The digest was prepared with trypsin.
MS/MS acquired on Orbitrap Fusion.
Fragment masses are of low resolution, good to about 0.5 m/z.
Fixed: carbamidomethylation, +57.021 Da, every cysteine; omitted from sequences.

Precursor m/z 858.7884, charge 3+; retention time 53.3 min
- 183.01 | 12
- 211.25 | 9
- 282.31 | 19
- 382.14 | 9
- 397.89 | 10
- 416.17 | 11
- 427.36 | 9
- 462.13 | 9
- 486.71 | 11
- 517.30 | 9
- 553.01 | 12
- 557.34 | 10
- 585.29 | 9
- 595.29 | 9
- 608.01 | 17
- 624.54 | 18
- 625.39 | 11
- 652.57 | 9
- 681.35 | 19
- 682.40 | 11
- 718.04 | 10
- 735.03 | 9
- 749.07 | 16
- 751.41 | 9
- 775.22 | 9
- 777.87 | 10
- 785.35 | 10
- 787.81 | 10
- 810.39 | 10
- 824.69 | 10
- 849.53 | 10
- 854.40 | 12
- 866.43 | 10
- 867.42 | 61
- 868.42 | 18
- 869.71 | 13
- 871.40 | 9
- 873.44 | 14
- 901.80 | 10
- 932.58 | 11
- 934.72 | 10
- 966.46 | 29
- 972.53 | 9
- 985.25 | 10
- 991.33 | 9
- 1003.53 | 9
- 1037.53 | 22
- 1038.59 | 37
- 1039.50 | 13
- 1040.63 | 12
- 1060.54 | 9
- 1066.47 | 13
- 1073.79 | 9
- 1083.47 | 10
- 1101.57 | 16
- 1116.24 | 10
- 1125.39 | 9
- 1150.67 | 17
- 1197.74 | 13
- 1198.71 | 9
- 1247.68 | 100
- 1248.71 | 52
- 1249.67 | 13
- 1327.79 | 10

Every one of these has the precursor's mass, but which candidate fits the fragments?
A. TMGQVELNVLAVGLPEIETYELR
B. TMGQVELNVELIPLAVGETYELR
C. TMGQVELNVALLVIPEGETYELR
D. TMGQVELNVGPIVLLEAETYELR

TMGQVELNVELIPLAVGETYELR (B). For the b and y ions, the match counts are 6 for A, 13 for B, 6 for C and 5 for D.

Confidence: 99%
Marked peaks: {"b5": 517.30, "b11^2": 608.01, "y11^2": 624.54, "y5": 681.35, "y5 isotope": 682.40, "y6": 810.39, "b16^2": 854.40, "y7": 867.42, "y7 isotope": 868.42, "b8": 873.44, "y8": 966.46, "b9": 972.53, "y9": 1037.53, "b10-18": 1083.47, "b10": 1101.57, "y10": 1150.67, "y11": 1247.68, "y11 isotope": 1248.71, "b12": 1327.79}